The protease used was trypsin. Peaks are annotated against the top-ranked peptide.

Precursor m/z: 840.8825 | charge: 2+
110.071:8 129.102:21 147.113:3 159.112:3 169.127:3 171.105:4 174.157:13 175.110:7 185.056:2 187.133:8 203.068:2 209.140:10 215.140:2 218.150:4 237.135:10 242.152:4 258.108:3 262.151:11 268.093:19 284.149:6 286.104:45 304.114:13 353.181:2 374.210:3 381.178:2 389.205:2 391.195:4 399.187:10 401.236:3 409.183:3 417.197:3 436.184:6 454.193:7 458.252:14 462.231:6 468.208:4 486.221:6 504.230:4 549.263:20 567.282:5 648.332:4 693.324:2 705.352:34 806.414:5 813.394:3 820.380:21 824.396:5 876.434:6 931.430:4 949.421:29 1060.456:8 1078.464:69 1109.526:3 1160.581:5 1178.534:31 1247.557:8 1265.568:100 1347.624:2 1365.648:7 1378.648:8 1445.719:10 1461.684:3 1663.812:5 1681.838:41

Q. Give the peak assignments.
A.
1078.46 y10
286.10 b3-H2O
705.35 y7
949.42 y9
820.38 y8
549.26 y5
304.11 b3
262.15 y2
399.19 b4-H2O
1060.46 y10-H2O
486.22 b5-H2O
462.23 y4
648.33 y6
391.20 y3
504.23 b5
417.20 b4
215.14 internal-TI
389.21 a4
203.07 b2
185.06 b2-H2O

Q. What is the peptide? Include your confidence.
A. DSTISVEEN[Deamidated]GVSAESR, 0.99

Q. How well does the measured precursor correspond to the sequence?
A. Theory gives m/z 840.8816; the error is then +1.1 ppm.

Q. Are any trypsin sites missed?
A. It has none.

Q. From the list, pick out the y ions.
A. y2, y3, y4, y5, y6, y7, y8, y9 and y10.

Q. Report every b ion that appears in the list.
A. b2, b3, b4 and b5.